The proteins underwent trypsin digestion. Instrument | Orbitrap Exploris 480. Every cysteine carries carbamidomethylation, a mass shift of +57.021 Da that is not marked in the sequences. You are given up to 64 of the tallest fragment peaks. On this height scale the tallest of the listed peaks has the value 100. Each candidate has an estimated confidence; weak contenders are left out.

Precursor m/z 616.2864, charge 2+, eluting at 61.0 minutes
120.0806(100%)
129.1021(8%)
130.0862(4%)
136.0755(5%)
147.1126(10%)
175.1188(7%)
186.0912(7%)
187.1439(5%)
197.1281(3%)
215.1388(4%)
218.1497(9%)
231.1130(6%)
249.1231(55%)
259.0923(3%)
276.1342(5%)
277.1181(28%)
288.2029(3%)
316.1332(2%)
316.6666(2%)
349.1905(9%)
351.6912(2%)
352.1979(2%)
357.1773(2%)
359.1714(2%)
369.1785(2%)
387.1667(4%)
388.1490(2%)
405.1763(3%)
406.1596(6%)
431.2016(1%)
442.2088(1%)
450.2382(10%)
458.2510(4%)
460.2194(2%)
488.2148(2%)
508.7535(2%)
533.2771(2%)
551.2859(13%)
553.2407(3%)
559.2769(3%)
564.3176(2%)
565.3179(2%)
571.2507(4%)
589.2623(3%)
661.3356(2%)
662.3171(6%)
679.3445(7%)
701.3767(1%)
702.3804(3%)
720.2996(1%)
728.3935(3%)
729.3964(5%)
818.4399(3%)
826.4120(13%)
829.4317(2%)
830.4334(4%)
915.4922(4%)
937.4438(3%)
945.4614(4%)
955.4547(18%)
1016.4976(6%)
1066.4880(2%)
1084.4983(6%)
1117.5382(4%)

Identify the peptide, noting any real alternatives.
FEEFQTTMAK (99%)

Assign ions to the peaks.
| m/z | ion |
|---|---|
| 120.0806 | imm(F) |
| 129.1021 | y1-H2O |
| 130.0862 | y1-NH3 |
| 147.1126 | y1 |
| 218.1497 | y2 |
| 249.1231 | a2 |
| 259.0923 | internal-EE |
| 276.1342 | internal-FQ |
| 277.1181 | b2 |
| 349.1905 | y3 |
| 387.1667 | internal-EFQ-H2O |
| 388.1490 | b3-H2O |
| 405.1763 | internal-EFQ |
| 406.1596 | b3 |
| 450.2382 | y4 |
| 533.2771 | y5-H2O |
| 551.2859 | y5 |
| 661.3356 | y6-H2O |
| 662.3171 | y6-NH3 |
| 679.3445 | y6 |
| 826.4120 | y7 |
| 937.4438 | y8-H2O |
| 955.4547 | y8 |
| 1066.4880 | y9-H2O |
| 1084.4983 | y9 |

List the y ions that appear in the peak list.
y1, y2, y3, y4, y5, y6, y7, y8 and y9.

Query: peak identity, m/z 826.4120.
The signal at m/z 826.4120 is annotated y7: the last 7 residues (FQTTMAK), charge 1+.

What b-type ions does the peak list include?
b2 and b3.

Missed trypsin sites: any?
None were missed.